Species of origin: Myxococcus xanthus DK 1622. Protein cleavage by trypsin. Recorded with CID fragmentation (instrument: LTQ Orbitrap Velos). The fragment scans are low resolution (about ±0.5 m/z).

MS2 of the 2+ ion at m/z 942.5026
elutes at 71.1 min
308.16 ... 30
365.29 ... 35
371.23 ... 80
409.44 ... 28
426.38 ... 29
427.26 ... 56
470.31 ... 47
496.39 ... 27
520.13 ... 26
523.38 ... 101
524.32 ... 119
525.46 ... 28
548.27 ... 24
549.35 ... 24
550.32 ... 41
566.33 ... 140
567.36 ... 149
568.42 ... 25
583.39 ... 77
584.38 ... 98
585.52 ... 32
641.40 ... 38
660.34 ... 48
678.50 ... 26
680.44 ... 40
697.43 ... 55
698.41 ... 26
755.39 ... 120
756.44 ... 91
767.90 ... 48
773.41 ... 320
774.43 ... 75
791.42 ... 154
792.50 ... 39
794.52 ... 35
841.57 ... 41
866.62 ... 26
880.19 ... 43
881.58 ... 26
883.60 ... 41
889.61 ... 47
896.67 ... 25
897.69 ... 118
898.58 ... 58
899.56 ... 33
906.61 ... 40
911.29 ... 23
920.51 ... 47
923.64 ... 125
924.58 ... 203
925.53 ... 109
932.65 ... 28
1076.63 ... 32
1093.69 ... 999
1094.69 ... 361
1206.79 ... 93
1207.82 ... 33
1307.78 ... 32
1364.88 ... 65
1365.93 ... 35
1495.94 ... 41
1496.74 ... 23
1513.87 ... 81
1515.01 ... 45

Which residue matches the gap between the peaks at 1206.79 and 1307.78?
Gap: 100.99 | Match: threonine (T) | Residue mass: 101.05

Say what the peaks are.
371.23 is y3 +PVR | 470.31 is y4 +V | 584.38 is y5 +N | 755.39 is y7 +GN | 883.60 is y8 +Q | 1093.69 is y10 +PL | 1206.79 is y11 +I | 1307.78 is y12 +T | 1364.88 is y13 +G | 520.13 is b4 | 678.50 is b6 +GT | 791.42 is b7 +I | 1513.87 is b14 | 566.33 is y5-H2O | 567.36 is y5-NH3 | 680.44 is y6-H2O | 866.62 is y8-NH3 | 1076.63 is y10-NH3 | 660.34 is b6-H2O | 773.41 is b7-H2O | 1495.94 is b14-H2O | 568.42 is y5-NH3 isotope | 585.52 is y5 isotope | 792.50 is b7 isotope | 1094.69 is y10 isotope | 1207.82 is y11 isotope | 1365.93 is y13 isotope | 1515.01 is b14 isotope

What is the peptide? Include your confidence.
YDQLGTIPLQGNNVPVR
Estimated confidence: 0.99

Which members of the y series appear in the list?
y3, y4, y5, y7, y8, y10, y11, y12 and y13.

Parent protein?
Mechanosensitive ion channel family protein (MXAN_5687, Q1D0J8), residues 115 to 131.